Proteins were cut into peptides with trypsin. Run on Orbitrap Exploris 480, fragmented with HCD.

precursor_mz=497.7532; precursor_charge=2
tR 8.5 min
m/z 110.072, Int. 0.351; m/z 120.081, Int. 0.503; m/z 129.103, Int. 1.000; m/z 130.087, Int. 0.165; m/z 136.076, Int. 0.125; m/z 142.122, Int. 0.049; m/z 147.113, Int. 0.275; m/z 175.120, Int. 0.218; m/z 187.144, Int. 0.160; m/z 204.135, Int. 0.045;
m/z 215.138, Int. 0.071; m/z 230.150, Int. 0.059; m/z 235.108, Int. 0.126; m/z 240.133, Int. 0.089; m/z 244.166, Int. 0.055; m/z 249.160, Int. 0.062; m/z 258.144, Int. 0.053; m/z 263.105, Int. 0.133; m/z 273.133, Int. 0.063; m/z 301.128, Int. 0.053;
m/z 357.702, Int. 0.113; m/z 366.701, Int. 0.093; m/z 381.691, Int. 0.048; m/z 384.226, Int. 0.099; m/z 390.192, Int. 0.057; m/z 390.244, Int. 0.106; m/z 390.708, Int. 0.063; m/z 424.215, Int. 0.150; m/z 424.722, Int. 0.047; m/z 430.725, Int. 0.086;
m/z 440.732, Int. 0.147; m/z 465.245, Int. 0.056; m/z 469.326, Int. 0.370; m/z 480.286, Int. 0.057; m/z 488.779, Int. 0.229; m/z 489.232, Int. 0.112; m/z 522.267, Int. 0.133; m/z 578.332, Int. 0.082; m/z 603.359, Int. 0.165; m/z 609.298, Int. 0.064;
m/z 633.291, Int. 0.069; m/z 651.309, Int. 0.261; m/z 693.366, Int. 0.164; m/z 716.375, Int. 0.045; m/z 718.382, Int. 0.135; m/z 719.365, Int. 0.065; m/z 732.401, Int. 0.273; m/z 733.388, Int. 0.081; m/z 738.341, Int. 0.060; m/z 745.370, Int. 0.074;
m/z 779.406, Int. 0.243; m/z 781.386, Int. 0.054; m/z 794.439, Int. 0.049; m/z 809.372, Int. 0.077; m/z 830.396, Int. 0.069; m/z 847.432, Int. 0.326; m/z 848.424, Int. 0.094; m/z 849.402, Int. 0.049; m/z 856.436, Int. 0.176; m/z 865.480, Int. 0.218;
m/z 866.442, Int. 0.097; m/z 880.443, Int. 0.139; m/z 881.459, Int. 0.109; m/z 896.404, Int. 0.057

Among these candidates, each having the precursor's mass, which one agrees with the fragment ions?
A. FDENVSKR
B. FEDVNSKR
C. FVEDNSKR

FDENVSKR, candidate A. The matched b and y ions number 8 for A, 6 for B and 4 for C.

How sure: strong, 95%
Annotation: 120.081 imm(F); 175.120 y1; 235.108 a2; 263.105 b2; 357.702 y6-H2O^2; 366.701 y6^2; 390.244 y3; 424.215 y7^2; 489.232 precursor-NH3^2; 603.359 y5; 732.401 y6; 830.396 y7-NH3; 847.432 y7